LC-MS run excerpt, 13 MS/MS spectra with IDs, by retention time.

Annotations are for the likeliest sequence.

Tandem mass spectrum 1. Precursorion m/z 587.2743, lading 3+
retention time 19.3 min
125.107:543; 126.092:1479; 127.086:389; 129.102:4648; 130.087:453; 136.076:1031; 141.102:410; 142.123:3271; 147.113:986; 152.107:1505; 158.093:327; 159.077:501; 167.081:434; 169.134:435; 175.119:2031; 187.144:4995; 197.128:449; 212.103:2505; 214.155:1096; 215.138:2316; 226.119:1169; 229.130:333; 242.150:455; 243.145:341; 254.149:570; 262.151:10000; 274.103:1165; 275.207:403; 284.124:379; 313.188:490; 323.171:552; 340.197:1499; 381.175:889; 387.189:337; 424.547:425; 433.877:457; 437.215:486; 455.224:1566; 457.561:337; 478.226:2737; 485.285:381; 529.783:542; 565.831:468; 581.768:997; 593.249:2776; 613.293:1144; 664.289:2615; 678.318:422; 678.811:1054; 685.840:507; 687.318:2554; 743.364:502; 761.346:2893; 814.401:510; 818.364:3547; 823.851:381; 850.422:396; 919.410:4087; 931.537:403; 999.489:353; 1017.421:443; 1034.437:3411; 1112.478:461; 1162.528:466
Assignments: y1 +R at 175.119 | y2 +S at 262.151 | y4 +TD at 478.226 | y5 +D at 593.249 | y6 +A at 664.289 | y7 +P at 761.346 | y7^2 at 381.175 | y8 +G at 818.364 | y9 +T at 919.410 | y10 +D at 1034.437 | y11 +K at 1162.528 | y11^2 at 581.768 | y13^2 +PN at 687.318 | y16^2 +TGD at 823.851 | b2 +LT at 215.138 | b4 +GD at 387.189 | b10 at 999.489 | y1-NH3 at 158.093 | y10-NH3 at 1017.421 | y13-H2O^2 at 678.318 | y13-NH3^2 at 678.811 | b2-H2O at 197.128 | b3-H2O at 254.149 | a2 at 187.144 | int. TG at 159.077 | int. PN at 212.103 | int. GPA at 226.119 | int. NK at 243.145 | int. TGD at 274.103 | int. PAD at 284.124 | int. PNK at 340.197 | int. DPNK at 455.224 | int. PNKDTG at 613.293
Rank 1: LTGDPNKDTGPADTDSR
P(correct): 99%
Mods: none
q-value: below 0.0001
Order not fixed by the main ion series: G3-D4, P5-N6, T14-D15

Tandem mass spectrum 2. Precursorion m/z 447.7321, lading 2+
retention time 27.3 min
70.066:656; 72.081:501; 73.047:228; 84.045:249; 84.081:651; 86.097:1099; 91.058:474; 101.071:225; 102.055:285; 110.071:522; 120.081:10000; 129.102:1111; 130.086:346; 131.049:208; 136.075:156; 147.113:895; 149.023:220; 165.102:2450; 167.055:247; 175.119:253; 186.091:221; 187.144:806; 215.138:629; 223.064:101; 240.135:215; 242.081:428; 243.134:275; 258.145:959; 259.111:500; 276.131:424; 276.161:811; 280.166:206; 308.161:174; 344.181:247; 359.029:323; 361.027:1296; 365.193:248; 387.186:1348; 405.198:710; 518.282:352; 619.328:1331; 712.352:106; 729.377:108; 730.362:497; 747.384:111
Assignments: y1 +K at 147.113 | y3 +EE at 405.198 | y4 +I at 518.282 | y5 +T at 619.328 | y6 +Q at 747.384 | b2 +FQ at 276.131 | y1-H2O at 129.102 | y1-NH3 at 130.086 | y2-H2O at 258.145 | y3-H2O at 387.186 | y6-H2O at 729.377 | y6-NH3 at 730.362 | y6-H2O^2 at 365.193 | b2-NH3 at 259.111 | int. TI-CO at 187.144 | int. TI at 215.138 | int. IE at 243.134 | int. TIE at 344.181 | imm E-H2O at 84.045 | imm K-NH3 at 84.081 | imm L/I at 86.097 | imm Q at 101.071 | imm E at 102.055 | imm F at 120.081
Rank 1: FQTIEEK
P(correct): 99%
Mods: none
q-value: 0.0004
Order not fixed by the main ion series: none

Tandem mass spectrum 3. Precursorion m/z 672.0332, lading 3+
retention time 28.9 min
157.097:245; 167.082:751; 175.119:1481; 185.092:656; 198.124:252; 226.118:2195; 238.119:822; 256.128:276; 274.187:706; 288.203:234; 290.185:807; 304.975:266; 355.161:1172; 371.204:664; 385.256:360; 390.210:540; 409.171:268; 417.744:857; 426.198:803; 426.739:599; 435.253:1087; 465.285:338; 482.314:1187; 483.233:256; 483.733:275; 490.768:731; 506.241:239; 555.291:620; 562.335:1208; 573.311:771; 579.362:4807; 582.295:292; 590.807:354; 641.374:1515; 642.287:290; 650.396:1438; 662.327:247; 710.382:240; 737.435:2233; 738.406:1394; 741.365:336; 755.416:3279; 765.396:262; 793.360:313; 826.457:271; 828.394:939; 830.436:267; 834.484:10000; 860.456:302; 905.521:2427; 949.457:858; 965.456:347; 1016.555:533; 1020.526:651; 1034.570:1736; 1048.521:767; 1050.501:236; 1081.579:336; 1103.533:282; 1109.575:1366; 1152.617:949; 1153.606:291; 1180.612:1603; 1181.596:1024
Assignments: y1 +R at 175.119 | y2 +I at 288.203 | y3 +P at 385.256 | y4 +P at 482.314 | y5 +P at 579.362 | y5^2 at 290.185 | y6 +A at 650.396 | y7 +S at 737.435 | y8 +P at 834.484 | y8^2 at 417.744 | y9 +A at 905.521 | y10 +E at 1034.570 | b5 at 641.374 | b6 +N at 755.416 | b7^2 +P at 426.739 | b8^2 +Q at 490.768 | b9 +E at 1109.575 | b9^2 at 555.291 | b10 +A at 1180.612 | b10^2 at 590.807 | y4-NH3 at 465.285 | y5-NH3 at 562.335 | y10-H2O at 1016.555 | b10-NH3^2 at 582.295 | a9 at 1081.579 | a10 at 1152.617 | int. PS-CO at 157.097 | int. PS-H2O at 167.082 | int. PS at 185.092 | int. PQ-CO at 198.124 | int. PQ at 226.118 | int. APS-H2O at 238.119 | int. APS at 256.128 | int. PQE at 355.161 | int. PQEA at 426.198
Rank 1: RKNIENPQEAPSAPPPIR
P(correct): 99%
Mods: none
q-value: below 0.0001
Order not fixed by the main ion series: R1-E5

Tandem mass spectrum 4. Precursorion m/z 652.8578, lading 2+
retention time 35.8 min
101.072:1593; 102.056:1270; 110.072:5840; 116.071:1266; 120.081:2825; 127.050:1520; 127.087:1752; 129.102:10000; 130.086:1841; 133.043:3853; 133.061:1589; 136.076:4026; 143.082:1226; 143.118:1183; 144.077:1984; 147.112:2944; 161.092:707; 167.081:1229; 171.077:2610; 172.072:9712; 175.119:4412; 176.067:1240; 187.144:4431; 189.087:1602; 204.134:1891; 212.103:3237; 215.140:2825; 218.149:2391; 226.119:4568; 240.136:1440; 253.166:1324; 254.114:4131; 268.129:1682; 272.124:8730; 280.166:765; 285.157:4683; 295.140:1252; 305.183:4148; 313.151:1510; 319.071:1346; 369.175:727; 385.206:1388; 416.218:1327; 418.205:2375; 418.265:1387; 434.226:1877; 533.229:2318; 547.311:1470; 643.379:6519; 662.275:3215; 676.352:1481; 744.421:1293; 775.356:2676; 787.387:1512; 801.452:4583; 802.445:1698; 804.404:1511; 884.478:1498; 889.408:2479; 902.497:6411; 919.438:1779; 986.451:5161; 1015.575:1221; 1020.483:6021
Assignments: y1 +K at 147.112 | y2 +A at 218.149 | y4 +SI at 418.265 | y6 +PQ at 643.379 | y7 +T at 744.421 | y8 +G at 801.452 | y9 +T at 902.497 | y10 +L at 1015.575 | b2 +ST at 189.087 | y1-H2O at 129.102 | y1-NH3 at 130.086 | y9-H2O at 884.478 | b2-H2O at 171.077 | b3-H2O at 272.124 | b4-H2O at 385.206 | a2 at 161.092 | int. PQS-H2O at 295.140 | int. PQS at 313.151 | imm Q at 101.072
Rank 1: STTLTGTPQSIAK
P(correct): 99%
Mods: none
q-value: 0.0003
Order not fixed by the main ion series: S1-T2, P8-Q9, S10-I11

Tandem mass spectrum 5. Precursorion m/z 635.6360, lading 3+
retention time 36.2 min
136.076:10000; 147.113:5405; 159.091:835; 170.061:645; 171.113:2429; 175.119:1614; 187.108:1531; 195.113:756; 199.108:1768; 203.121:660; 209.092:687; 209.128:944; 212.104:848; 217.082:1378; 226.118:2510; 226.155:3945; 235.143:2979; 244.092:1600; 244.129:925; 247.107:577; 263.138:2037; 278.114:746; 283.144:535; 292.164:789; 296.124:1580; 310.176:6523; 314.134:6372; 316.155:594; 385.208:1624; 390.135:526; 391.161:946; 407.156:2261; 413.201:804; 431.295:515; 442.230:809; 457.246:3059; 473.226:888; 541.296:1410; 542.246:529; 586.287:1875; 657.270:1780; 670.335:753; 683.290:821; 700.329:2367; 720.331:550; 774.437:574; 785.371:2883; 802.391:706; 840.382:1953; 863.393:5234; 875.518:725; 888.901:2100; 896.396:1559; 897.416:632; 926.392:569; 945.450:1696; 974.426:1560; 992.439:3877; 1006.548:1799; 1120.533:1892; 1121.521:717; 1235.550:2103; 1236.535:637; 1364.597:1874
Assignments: y1 +K at 147.113 | y2 +Y at 310.176 | y3 +F at 457.246 | y4 +E at 586.287 | y5 +N at 700.329 | y6 +Y at 863.393 | y7 +E at 992.439 | y8 +K at 1120.533 | y9 +D at 1235.550 | y10 +E at 1364.597 | y13^2 +TDV at 840.382 | y14^2 +P at 888.901 | b2 +KP at 226.155 | b4 +TD at 442.230 | b5 +V at 541.296 | b6 +E at 670.335 | b7 +D at 785.371 | y2-H2O at 292.164 | y7-H2O at 974.426 | b2-NH3 at 209.128 | int. PT-CO at 171.113 | int. PT at 199.108 | int. TD at 217.082 | int. NE at 244.092 | int. DK at 244.129 | int. YN at 278.114 | int. PTD-H2O at 296.124 | int. PTD at 314.134 | int. NEF at 391.161 | int. EYN at 407.156 | int. PTDV at 413.201 | int. PTDVE at 542.246 | int. PTDVED at 657.270 | imm Y at 136.076
Rank 1: KPTDVEDKEYNEFYK
P(correct): 99%
Mods: none
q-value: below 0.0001
Order not fixed by the main ion series: T3-D4

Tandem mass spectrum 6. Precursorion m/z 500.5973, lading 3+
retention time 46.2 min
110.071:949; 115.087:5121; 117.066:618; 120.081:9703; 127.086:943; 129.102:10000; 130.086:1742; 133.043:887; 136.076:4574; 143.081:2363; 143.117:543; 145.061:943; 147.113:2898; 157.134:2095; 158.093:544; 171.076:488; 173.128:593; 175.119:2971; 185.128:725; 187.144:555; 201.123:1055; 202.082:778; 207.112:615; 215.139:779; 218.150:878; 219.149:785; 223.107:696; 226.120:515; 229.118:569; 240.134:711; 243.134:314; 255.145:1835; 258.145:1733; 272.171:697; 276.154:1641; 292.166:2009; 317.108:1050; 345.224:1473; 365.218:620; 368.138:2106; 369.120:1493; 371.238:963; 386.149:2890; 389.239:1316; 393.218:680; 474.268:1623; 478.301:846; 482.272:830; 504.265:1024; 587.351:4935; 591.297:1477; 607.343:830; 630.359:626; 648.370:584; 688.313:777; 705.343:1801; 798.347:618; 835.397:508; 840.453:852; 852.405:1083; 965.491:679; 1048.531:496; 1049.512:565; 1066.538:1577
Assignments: y1 +K at 147.113 | y2 +E at 276.154 | y3 +I at 389.239 | y4 +D at 504.265 | y5 +S at 591.297 | y6 +N at 705.343 | y7 +F at 852.405 | y8 +L at 965.491 | y9 +T at 1066.538 | b2 +AA at 143.081 | b6 at 648.370 | y1-H2O at 129.102 | y1-NH3 at 130.086 | y2-H2O at 258.145 | y6-NH3 at 688.313 | y9-H2O at 1048.531 | y9-NH3 at 1049.512 | b6-H2O at 630.359 | a2 at 115.087 | int. TL-CO at 187.144 | int. DI-CO at 201.123 | int. NS at 202.082 | int. TL at 215.139 | int. DI at 229.118 | int. IE at 243.134 | int. YK at 292.166 | int. NSD at 317.108 | imm F at 120.081 | imm Y at 136.076
Rank 1: AAYKTLFNSDIEK
P(correct): 99%
Mods: none
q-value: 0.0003
Order not fixed by the main ion series: Y3-K4

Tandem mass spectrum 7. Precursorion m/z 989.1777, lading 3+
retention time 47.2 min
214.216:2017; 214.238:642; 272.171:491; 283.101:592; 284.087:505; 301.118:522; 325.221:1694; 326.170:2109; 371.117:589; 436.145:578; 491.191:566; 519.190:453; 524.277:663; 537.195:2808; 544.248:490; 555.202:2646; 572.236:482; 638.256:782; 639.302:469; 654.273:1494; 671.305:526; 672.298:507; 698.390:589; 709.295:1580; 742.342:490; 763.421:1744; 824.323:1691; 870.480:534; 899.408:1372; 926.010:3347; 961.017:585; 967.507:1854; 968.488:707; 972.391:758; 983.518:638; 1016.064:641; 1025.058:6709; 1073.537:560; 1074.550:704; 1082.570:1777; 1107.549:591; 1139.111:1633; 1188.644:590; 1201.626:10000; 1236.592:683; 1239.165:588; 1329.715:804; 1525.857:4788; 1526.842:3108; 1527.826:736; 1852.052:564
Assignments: y7 at 698.390 | y9 +TA at 870.480 | y12 +PAY at 1201.626 | y13 +K at 1329.715 | y15 +PV at 1525.857 | y15^2 at 763.421 | y18^2 +PVE at 926.010 | y20^2 +PT at 1025.058 | y21^2 +D at 1082.570 | y22^2 +I at 1139.111 | y23^2 +V at 1188.644 | y24^2 +T at 1239.165 | b3 +QGD at 301.118 | y20-H2O^2 at 1016.064 | b3-H2O at 283.101 | b3-NH3 at 284.087 | b4-NH3 at 371.117 | b6-H2O at 572.236 | b7-H2O at 671.305 | b9-H2O at 899.408 | p-NH3^3 at 983.518 | int. PVK at 325.221 | int. IDP at 326.170
Rank 1: QGDSTTVIDPTPVEPVKPAYTAPSRPGGK
P(correct): 90%
Mods: none
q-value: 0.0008
Order not fixed by the main ion series: Q1-D3, S4-T5, P10-T11, P12-E14, P15-V16, P18-Y20, T21-A22, P23-K29

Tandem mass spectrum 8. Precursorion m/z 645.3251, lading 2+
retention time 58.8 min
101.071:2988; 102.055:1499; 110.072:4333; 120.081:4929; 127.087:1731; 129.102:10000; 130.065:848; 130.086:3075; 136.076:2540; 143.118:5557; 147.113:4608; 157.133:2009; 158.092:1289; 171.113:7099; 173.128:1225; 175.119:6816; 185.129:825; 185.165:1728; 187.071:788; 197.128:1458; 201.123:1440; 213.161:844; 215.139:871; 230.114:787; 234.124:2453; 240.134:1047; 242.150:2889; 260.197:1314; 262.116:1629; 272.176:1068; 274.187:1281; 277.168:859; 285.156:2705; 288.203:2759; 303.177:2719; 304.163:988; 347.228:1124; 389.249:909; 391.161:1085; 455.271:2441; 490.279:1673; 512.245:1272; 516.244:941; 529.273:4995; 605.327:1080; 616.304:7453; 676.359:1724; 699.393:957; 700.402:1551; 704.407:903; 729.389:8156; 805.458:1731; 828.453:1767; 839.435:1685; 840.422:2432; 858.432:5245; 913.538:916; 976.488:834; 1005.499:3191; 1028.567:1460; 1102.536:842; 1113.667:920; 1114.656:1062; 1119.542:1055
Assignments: y1 +R at 175.119 | y2 +Q at 303.177 | y4 +PE at 529.273 | y5 +S at 616.304 | y6 +L at 729.389 | y8 +FE at 1005.499 | y9 +N at 1119.542 | b2 +GL at 171.113 | b3 +N at 285.156 | b8 at 858.432 | y1-NH3 at 158.092 | y4-NH3 at 512.245 | b8-H2O at 840.422 | a2 at 143.118 | int. LS-CO at 173.128 | int. LS at 201.123 | int. NF-CO at 234.124 | int. NF at 262.116 | int. NFE at 391.161 | imm Q at 101.071 | imm E at 102.055 | imm F at 120.081
Rank 1: GLNFELSPEQR
P(correct): 99%
Mods: none
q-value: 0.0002
Order not fixed by the main ion series: G1-L2, F4-E5

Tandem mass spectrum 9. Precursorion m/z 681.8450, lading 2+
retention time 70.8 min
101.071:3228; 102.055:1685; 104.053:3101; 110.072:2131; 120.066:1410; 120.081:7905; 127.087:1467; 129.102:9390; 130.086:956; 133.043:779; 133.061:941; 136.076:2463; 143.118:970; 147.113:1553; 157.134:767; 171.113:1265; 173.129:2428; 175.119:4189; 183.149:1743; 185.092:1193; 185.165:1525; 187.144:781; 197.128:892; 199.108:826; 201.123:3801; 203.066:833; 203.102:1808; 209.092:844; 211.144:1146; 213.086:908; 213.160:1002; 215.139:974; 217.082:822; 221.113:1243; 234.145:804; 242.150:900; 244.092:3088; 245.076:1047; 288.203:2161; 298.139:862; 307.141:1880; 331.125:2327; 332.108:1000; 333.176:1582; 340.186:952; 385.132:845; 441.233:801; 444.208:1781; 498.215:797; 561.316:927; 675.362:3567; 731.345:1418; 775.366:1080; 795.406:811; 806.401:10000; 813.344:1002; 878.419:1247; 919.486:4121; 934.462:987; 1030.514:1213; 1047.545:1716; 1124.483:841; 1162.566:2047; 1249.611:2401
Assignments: y1 +R at 175.119 | y2 +L at 288.203 | y4 +C[+57.0215]L at 561.316 | y5 +N at 675.362 | y6 +M at 806.401 | y7 +I at 919.486 | y8 +Q at 1047.545 | y9 +D at 1162.566 | y10 +S at 1249.611 | b2 +IS at 201.123 | b4 +DQ at 444.208 | y8-NH3 at 1030.514 | b3-H2O at 298.139 | a2 at 173.129 | int. SDQ at 331.125 | imm Q at 101.071 | imm M at 104.053 | imm C(cam) at 133.043
Rank 1: ISDQIMNC[+57.0215]LLR
P(correct): 99%
Mods: carbamidomethylation on C8
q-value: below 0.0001
Order not fixed by the main ion series: C8-L9

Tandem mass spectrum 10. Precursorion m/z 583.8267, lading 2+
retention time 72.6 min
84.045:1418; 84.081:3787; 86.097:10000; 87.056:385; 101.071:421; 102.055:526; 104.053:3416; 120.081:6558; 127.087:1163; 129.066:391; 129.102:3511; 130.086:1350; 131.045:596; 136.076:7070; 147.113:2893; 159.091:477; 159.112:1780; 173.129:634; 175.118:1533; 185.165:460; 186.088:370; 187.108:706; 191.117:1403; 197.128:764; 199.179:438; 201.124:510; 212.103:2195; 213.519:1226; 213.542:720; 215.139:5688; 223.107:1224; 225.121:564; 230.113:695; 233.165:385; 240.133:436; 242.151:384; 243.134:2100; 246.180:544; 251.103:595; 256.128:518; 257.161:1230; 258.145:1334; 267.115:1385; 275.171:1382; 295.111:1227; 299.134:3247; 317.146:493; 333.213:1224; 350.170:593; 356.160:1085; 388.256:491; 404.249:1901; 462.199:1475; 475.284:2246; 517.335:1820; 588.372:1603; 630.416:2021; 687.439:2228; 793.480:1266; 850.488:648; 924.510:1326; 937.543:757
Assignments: y1 +K at 147.113 | y2 +V at 246.180 | y3 +S at 333.213 | y4 +A at 404.249 | y5 +I at 517.335 | y6 +I at 630.416 | y7 +Y at 793.480 | y8 +M at 924.510 | b2 +EL at 243.134 | y1-H2O at 129.102 | y1-NH3 at 130.086 | b2-H2O at 225.121 | b3-H2O at 356.160 | a1 at 102.055 | a2 at 215.139 | int. SV-CO at 159.112 | int. SV at 187.108 | int. ASV-H2O at 240.133 | int. ASV at 258.145 | int. MY-CO at 267.115 | int. MY at 295.111 | imm E-H2O at 84.045 | imm K-NH3 at 84.081 | imm L/I at 86.097 | imm M at 104.053 | imm Y at 136.076
Rank 1: ELMYIIASVK
P(correct): 99%
Mods: none
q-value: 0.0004
Order not fixed by the main ion series: E1-L2

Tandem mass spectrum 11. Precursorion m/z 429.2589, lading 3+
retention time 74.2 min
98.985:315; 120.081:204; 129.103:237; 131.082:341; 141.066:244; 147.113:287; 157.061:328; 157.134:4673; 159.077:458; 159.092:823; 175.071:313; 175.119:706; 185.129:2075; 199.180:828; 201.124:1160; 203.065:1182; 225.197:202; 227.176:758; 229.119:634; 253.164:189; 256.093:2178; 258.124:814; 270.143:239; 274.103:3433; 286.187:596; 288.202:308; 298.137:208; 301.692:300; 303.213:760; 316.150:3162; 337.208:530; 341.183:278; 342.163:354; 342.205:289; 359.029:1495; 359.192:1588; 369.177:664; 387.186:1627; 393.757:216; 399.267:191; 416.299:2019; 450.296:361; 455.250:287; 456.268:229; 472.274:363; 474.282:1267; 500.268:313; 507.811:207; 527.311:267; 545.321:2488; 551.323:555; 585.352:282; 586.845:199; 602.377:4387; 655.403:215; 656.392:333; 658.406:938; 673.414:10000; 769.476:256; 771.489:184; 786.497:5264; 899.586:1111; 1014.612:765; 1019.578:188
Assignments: y1 +K at 147.113 | y2 +R at 303.213 | y3 +I at 416.299 | y4 +W at 602.377 | y4^2 at 301.692 | y5 +A at 673.414 | y5^2 at 337.208 | y6 +L at 786.497 | y6^2 at 393.757 | y7 +L at 899.586 | y7^2 at 450.296 | y8 +D at 1014.612 | y8^2 at 507.811 | y9^2 +S at 551.323 | y10^2 +A at 586.845 | b2 +LA at 185.129 | b4 +SD at 387.186 | b5 +L at 500.268 | y1-H2O at 129.103 | y2-NH3 at 286.187 | y3-NH3 at 399.267 | y4-NH3 at 585.352 | y5-NH3 at 656.392 | y6-NH3 at 769.476 | b4-H2O at 369.177 | a2 at 157.134 | a4 at 359.192 | a5 at 472.274 | int. AS-CO at 131.082 | int. AS-H2O at 141.066 | int. AS at 159.077 | int. SD-CO at 175.071 | int. LL-CO at 199.180 | int. DL-CO at 201.124 | int. SD at 203.065 | int. LL at 227.176 | int. DL at 229.119 | int. ASD-H2O at 256.093 | int. AW at 258.124 | int. ASD at 274.103 | int. SDL at 316.150 | int. DLL at 342.205 | int. WIR at 456.268 | int. AWIR at 527.311 | imm W at 159.092
Rank 1: LASDLLAWIRK
P(correct): 99%
Mods: none
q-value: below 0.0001
Order not fixed by the main ion series: none

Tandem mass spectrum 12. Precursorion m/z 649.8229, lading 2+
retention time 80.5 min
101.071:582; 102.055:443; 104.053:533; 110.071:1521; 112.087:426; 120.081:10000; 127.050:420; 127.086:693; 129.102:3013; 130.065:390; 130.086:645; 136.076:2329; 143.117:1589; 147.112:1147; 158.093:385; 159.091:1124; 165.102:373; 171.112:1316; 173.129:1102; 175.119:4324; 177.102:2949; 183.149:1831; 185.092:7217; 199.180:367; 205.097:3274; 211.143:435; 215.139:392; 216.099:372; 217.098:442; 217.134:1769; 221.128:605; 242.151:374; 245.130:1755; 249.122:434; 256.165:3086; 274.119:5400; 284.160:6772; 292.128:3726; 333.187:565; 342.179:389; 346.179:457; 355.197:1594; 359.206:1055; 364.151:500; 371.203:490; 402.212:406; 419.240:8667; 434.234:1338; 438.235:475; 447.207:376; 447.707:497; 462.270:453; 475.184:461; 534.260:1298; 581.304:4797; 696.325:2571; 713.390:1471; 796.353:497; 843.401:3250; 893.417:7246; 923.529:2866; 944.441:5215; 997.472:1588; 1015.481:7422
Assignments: y1 +R at 175.119 | y3 +SA at 333.187 | y4 +T at 434.234 | y5 +F at 581.304 | y6 +D at 696.325 | y7 +F at 843.401 | y8 +T at 944.441 | y9 +A at 1015.481 | b2 +[+42.0106]-AA at 185.092 | b3 +V at 284.160 | b4 +A at 355.197 | y1-NH3 at 158.093 | y9-H2O at 997.472 | b5-H2O at 438.235 | a3 at 256.165 | int. AV-CO at 143.117 | int. AV at 171.112 | int. TF-CO at 221.128 | int. AVA at 242.151 | int. TF at 249.122 | int. TFD at 364.151 | imm R-NH3 at 112.087 | imm F at 120.081
Rank 1: [+42.0106]-AAVATFDFTSAR
P(correct): 99%
Mods: acetylation on the N-terminus
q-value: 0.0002
Order not fixed by the main ion series: A1-A2, S10-A11

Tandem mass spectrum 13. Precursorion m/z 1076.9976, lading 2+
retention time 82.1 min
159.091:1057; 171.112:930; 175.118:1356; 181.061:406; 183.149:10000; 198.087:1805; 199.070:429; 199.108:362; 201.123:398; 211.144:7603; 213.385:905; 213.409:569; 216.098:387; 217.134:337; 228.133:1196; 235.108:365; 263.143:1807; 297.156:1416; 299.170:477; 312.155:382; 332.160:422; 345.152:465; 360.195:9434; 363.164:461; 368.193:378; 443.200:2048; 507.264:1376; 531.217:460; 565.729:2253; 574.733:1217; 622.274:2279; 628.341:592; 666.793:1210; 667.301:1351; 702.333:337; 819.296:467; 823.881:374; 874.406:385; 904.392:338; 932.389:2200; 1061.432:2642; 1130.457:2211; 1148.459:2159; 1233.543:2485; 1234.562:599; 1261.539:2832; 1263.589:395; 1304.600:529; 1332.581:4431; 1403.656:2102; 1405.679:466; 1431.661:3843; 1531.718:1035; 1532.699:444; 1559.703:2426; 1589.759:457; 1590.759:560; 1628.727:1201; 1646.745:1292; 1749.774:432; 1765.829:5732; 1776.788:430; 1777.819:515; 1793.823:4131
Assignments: y2 +IM at 263.143 | y3 +P at 360.195 | y4 +F at 507.264 | b4 at 443.200 | b7 +EC[+57.0215]S at 819.296 | b8 +I at 932.389 | b9 +E at 1061.432 | b9^2 at 531.217 | b10 +S at 1148.459 | b10^2 at 574.733 | b11 +I at 1261.539 | b12 +A at 1332.581 | b12^2 at 666.793 | b13 +V at 1431.661 | b14 +Q at 1559.703 | b15 +S at 1646.745 | b15^2 at 823.881 | b16 +F at 1793.823 | b10-H2O at 1130.457 | b10-H2O^2 at 565.729 | b11-H2O^2 at 622.274 | b15-H2O at 1628.727 | b16-NH3 at 1776.788 | a8 at 904.392 | a13 at 1403.656 | a14 at 1531.718 | int. AV at 171.112 | int. PI-CO at 183.149 | int. QS-H2O at 198.087 | int. SI at 201.123 | int. PI at 211.144 | int. QS at 216.098 | int. VQ at 228.133 | int. SF at 235.108 | int. AVQ at 299.170 | int. SFP at 332.160 | int. QSF at 363.164 | b12^2 M+1 at 667.301
Rank 1: RGNDEC[+57.0215]SIESIAVQSFPIM
P(correct): 90%
Mods: carbamidomethylation on C6
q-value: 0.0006
Order not fixed by the main ion series: R1-D4, E5-S7, I18-M19

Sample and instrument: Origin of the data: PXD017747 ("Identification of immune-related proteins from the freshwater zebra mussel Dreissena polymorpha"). This sample is of Dreissena polymorpha origin. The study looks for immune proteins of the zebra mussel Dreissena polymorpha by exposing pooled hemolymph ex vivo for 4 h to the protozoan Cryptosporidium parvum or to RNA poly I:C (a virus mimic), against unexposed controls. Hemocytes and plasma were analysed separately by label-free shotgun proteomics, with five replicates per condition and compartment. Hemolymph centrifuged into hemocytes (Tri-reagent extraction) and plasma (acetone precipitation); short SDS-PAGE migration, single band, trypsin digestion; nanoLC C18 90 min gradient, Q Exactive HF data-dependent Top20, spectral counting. The peptides come from proteins digested with trypsin. Spectra were acquired on Q Exactive HF.